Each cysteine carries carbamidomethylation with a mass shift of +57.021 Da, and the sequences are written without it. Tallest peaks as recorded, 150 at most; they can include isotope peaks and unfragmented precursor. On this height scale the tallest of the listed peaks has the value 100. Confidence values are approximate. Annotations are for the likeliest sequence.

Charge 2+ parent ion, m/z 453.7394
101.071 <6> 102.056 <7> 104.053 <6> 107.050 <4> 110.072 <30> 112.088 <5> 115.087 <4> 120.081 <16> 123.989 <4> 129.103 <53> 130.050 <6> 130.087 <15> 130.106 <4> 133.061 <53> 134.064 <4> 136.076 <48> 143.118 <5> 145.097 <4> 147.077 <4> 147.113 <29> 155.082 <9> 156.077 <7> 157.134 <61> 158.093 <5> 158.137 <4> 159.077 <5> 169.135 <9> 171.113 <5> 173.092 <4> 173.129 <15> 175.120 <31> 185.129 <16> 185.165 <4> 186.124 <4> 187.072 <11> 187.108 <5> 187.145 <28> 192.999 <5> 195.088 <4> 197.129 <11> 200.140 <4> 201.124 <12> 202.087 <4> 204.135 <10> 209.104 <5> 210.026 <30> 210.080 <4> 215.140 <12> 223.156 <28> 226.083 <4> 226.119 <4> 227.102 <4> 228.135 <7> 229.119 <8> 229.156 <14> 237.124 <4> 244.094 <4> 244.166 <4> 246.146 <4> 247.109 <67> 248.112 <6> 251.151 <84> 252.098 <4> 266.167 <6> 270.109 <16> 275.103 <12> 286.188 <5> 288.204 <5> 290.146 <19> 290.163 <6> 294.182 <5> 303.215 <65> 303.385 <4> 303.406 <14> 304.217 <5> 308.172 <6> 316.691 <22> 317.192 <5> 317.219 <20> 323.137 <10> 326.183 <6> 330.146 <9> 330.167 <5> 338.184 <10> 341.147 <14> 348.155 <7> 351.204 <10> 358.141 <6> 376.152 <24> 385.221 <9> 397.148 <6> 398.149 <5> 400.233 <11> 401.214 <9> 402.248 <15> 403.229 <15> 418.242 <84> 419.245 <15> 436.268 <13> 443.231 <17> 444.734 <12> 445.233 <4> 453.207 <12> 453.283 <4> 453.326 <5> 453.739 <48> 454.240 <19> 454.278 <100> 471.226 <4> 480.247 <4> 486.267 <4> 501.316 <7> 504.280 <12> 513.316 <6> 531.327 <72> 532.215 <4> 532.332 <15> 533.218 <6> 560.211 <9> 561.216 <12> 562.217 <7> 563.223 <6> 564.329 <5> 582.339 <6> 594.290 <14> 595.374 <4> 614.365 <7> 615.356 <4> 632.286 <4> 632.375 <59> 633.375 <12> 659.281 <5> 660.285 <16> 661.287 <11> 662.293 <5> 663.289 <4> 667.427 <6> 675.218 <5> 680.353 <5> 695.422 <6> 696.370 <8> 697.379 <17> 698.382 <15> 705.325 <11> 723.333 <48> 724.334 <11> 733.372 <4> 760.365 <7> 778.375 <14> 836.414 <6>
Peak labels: 418.242 y3, 531.327 y4, 247.109 a2, 303.215 y2, 632.375 y5, 129.103 y1-H2O, 136.076 imm. Y, 453.739 p(2+), 147.113 y1, 376.152 b3, 316.691 y5(2+), 454.240 p(2+) M+1, 532.332 y4 M+1, 419.245 y3 M+1, 130.087 y1-NH3, 633.375 y5 M+1, 444.734 p-H2O(2+), 275.103 b2, 400.233 y3-H2O, 401.214 y3-NH3, 385.221 int(LDR), 614.365 y5-H2O, 760.365 b6, 348.155 a3, 248.112 a2 M+1, 266.167 y4(2+), 101.071 imm. Q, 513.316 y4-H2O, 358.141 b3-H2O, 286.188 y2-NH3, 304.217 y2 M+1, 330.167 int(TLD), 112.088 imm. R-NH3, 317.192 y5(2+) M+1, 130.106 y1-H2O M+1, 471.226 b4-H2O, 445.233 p-H2O(2+) M+1, 486.267 int(TLDR)
Matches: {"(-17.03)-QYTLDRK": "probable"}
Theoretical neutral mass: 905.4607 Da | Precursor error: +3.9 ppm | Intensity explained: 38% | Bond coverage: 5 of 6 | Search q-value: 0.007 | Protein: glutaryl-CoA dehydrogenase (ETF) (152078_at, Q9VMC6) | Position in protein: 297-303 | Neutral mass: 905.464 Da | Order not fixed by the main ion series: Q1-Y2

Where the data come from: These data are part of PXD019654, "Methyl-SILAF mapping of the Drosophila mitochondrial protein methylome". The origin of the sample is Drosophila melanogaster. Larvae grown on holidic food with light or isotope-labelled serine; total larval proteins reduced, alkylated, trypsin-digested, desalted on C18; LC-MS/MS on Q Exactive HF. Digestion: trypsin. Ions fragmented via HCD.